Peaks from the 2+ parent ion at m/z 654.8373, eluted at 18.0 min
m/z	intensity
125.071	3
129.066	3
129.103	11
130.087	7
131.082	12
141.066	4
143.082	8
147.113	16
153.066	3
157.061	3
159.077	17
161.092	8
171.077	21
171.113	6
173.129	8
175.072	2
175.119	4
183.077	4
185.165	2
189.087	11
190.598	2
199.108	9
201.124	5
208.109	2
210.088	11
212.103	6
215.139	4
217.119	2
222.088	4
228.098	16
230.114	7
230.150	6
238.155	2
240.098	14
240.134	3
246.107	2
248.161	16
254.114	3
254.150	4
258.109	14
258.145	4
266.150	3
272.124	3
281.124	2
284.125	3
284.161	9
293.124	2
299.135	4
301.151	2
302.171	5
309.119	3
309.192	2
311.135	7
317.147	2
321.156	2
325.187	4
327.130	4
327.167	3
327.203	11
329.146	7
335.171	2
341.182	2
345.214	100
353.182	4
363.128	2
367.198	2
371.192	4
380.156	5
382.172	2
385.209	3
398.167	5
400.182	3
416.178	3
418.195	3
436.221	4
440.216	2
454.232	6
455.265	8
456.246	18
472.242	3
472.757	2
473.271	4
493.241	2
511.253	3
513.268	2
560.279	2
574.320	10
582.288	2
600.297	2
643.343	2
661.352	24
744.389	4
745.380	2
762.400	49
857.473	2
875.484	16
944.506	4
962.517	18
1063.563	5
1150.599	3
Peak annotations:
y3: 345.214
y7: 762.400
y6: 661.352
int(ST-H2O): 171.077
y4-NH3: 456.246
y9: 962.517
b2: 159.077
y2: 248.161
y1: 147.113
y8: 875.484
b3-H2O: 228.098
a2: 131.082
y3-H2O: 327.203
y1-H2O: 129.103
int(ST): 189.087
y5: 574.320
int(TSL-H2O): 284.161
int(PT): 199.108
y4-H2O: 455.265
int(ST-CO): 161.092
int(SL-CO): 173.129
b4-H2O: 329.146
y1-NH3: 130.087
int(TQ): 230.114
int(PT-CO): 171.113
int(TQ-H2O): 212.103
y2-H2O: 230.150
int(SL): 201.124
int(TSL): 302.171
y10: 1063.563
b2-H2O: 141.066
y7-H2O: 744.389
y4: 473.271
int(STQ-H2O): 299.135
y9-H2O: 944.506
int(LT): 215.139
b5-H2O: 416.178
int(TSTQ): 418.195
y11: 1150.599
int(TQP): 327.167
int(SS-H2O): 157.061
y8-H2O: 857.473
y6-H2O: 643.343
y9-H2O++: 472.757
int(STQ): 317.147
y7-NH3: 745.380
int(SS): 175.072
b3: 246.107
Assignment: ASSTSLTSTQPTK
Estimated probability: 99%
Competing matches: none
Modifications: none
Elemental formula: C53H93N15O23
Calculated mass: 1307.6569 Da
Error: +2.4 ppm
Explained intensity: 73%
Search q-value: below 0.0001
Protein's organism: Homo sapiens

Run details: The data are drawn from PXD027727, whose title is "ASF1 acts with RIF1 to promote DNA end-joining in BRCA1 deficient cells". Organism: Homo sapiens. Digestion protease: trypsin. The instrument in this experiment was Q Exactive HF; ions were fragmented by HCD.